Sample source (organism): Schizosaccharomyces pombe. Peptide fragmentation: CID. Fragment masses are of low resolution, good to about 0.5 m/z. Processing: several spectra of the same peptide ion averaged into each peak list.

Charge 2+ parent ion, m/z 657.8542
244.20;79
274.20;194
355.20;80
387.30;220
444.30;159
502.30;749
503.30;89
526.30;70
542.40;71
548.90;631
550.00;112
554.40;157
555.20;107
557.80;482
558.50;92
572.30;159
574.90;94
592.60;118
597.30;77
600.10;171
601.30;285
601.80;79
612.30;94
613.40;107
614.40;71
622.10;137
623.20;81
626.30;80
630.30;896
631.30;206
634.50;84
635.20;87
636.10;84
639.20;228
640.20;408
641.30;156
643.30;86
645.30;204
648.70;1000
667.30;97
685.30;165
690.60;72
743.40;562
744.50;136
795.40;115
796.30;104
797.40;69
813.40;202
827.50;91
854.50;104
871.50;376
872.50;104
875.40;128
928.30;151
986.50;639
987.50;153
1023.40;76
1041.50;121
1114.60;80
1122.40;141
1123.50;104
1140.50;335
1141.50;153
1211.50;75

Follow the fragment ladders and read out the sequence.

A neutral mass of 1313.694 Da follows from the precursor at m/z 657.8542 with charge 2+.

y series from the C-terminal end, starting value H2O + H+ (19.018):
y2 274.20: +255.18 = possibly R + V
y3 387.30: +113.10 = L/I
y4 502.30: +115.00 = D
y5 630.30: +128.00 = K/Q
y6 743.40: +113.10 = L/I
y7 871.50: +128.10 = K/Q
y8 986.50: +115.00 = D
y9 1114.60: +128.10 = K/Q
Delta (MH+ - last y): 200.10 = possibly A + E, or C + P, or L/I + S, or T + V

b ladder from the N-terminus, baseline proton = 1.007:
b ion 444.30: +443.29 = an unread stretch
b ion 572.30: +128.00 = K/Q
b ion 685.30: +113.00 = L/I
b ion 813.40: +128.10 = K/Q
b ion 928.30: +114.90 = D
b ion 1041.50: +113.20 = L/I
b ion 1140.50: +99.00 = V
From the last b ion to the whole peptide (MH+ - H2O): 156.19 = R

So far the sequence reads {200.10}(K/Q)D(K/Q)L(K/Q)DLVR, with masses in place of the unread parts. Mass does not tell L from I, so L stands for either.

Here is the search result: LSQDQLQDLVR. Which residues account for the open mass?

The gap of 200.10 is LS, calculated 200.116.
Whole peptide: calculated 1313.694 Da, measured 1313.694.

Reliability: high
Fragment annotation: 274.20 -> y_2, 387.30 -> y_3, 444.30 -> b_4, 502.30 -> y_4, 503.30 -> y_4 M+1, 548.90 -> y_9-H2O++, 557.80 -> y_9++, 572.30 -> b_5, 601.30 -> y_10++, 612.30 -> y_5-H2O, 630.30 -> y_5, 631.30 -> y_5 M+1, 648.70 -> parent-H2O++, 667.30 -> b_6-H2O, 685.30 -> b_6, 743.40 -> y_6, 744.50 -> y_6 M+1, 795.40 -> b_7-H2O, 813.40 -> b_7, 854.50 -> y_7-NH3, 871.50 -> y_7, 872.50 -> y_7 M+1, 928.30 -> b_8, 986.50 -> y_8, 987.50 -> y_8 M+1, 1023.40 -> b_9-H2O, 1041.50 -> b_9, 1114.60 -> y_9, 1140.50 -> b_10, 1141.50 -> b_10 M+1